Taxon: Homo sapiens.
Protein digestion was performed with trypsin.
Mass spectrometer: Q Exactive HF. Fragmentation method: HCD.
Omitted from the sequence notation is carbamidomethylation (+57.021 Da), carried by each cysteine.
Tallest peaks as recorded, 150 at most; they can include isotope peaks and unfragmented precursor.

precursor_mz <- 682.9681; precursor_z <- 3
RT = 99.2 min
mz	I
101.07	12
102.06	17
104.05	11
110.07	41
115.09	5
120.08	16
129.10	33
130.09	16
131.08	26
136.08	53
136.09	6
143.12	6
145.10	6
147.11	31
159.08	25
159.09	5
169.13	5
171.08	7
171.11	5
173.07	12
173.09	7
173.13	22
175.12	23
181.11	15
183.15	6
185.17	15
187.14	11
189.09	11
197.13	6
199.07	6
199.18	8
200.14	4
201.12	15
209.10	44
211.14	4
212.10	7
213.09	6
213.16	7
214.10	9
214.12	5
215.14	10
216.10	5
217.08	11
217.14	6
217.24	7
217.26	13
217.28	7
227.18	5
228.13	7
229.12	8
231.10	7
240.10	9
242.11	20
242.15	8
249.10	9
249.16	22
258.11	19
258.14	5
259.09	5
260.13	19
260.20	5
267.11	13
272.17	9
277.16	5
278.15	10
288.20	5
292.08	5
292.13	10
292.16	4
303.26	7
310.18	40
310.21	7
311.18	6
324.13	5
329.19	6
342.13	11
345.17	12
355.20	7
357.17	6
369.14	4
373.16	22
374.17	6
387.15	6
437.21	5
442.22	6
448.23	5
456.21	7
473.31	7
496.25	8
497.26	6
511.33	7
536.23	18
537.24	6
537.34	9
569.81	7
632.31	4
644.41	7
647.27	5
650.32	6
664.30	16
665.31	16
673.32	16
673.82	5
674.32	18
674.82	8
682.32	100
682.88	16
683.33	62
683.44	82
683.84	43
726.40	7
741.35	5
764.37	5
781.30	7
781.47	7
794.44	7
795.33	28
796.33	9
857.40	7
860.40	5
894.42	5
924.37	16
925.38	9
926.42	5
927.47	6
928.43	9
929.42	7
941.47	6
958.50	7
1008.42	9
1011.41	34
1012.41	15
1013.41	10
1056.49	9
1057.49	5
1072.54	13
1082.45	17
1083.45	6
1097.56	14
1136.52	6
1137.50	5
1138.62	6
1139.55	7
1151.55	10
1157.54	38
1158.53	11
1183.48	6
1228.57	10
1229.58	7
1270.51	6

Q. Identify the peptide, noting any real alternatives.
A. SATLSSTESTASEMQEEMK 99%

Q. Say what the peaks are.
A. imm. Q at 101.07, imm. E at 102.06, imm. M at 104.05, y1-H2O at 129.10, y1-NH3 at 130.09, a2 at 131.08, y1 at 147.11, b2 at 159.08, b3-H2O at 242.11, b3 at 260.13, y2 at 278.15, b4-H2O at 355.20, int. QEE-H2O at 369.14, int. QEE at 387.15, b5-H2O at 442.22, y4 at 536.23, y4 13C at 537.24, y5-NH3 at 647.27, y5 at 664.30, y6 at 795.33, y6 13C at 796.33, y7 at 924.37, y7 13C at 925.38, y8 at 1011.41, y8 13C at 1012.41, y8 13C2 at 1013.41, y9 at 1082.45, y9 13C at 1083.45, y10 at 1183.48, y11 at 1270.51

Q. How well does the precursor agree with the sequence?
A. Error +2.7 ppm vs. calculated m/z 682.9662.

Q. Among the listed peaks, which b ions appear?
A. b2 and b3.